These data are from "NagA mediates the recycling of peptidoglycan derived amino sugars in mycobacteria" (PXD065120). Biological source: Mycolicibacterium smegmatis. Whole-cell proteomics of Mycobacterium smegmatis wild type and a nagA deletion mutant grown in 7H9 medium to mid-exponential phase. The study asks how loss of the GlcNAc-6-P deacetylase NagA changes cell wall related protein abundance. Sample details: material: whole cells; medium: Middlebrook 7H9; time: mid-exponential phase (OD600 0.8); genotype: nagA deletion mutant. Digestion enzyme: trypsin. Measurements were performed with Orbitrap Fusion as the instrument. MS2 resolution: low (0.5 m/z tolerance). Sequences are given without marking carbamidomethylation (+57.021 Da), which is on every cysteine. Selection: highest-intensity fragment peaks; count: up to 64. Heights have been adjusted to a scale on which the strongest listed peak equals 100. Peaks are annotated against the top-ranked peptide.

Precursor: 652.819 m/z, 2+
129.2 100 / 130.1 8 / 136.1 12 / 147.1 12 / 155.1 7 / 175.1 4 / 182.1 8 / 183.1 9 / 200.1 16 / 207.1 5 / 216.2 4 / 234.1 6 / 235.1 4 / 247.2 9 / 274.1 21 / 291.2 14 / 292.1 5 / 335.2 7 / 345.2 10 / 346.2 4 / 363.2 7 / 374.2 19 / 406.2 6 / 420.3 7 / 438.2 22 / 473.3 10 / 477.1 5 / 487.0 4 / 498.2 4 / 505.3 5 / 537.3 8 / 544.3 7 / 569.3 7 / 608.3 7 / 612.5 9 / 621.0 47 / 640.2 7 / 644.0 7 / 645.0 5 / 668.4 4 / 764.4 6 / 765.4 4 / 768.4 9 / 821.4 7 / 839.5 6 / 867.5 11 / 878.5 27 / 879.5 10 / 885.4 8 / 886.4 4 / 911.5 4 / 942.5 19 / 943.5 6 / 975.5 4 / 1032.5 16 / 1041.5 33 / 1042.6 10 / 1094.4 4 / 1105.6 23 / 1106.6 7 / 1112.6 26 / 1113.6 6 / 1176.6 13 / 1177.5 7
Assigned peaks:
129.2,y(1)-H2O+
136.1,imm Y
147.1,y(1)+
182.1,b(2)-H2O+
183.1,b(2)-NH3+
200.1,b(2)+
216.2,y(2)-H2O+
234.1,y(2)+
274.1,y(3)-NH3+
291.2,y(3)+
335.2,a(3)+
345.2,b(3)-H2O+
363.2,b(3)+
420.3,b(4)+
438.2,y(4)+
537.3,y(5)+
608.3,y(6)+
768.4,b(8)+
839.5,a(9)+
867.5,b(9)+
885.4,y(9)+
886.4,y(9)+ 13C
942.5,y(10)+
943.5,y(10)+ 13C
1105.6,y(11)+
1106.6,y(11)+ 13C
1176.6,y(12)+
1177.5,y(12)+ 13C
Top hit: KAYGGGYAVM[Oxidation]GSK
Certainty: 0.99
Modified residues: oxidation on M10
Molecular formula: C57H89N15O18S
Theoretical neutral mass: 1303.6231 Da
Explained intensity: 52%
Backbone bonds with an ion: 10 of 12
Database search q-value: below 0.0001
Protein match: Propionyl-CoA carboxylase beta chain (MSMEG_6391, A0R616)
Species: Mycolicibacterium smegmatis
Observed mass: 1303.623 Da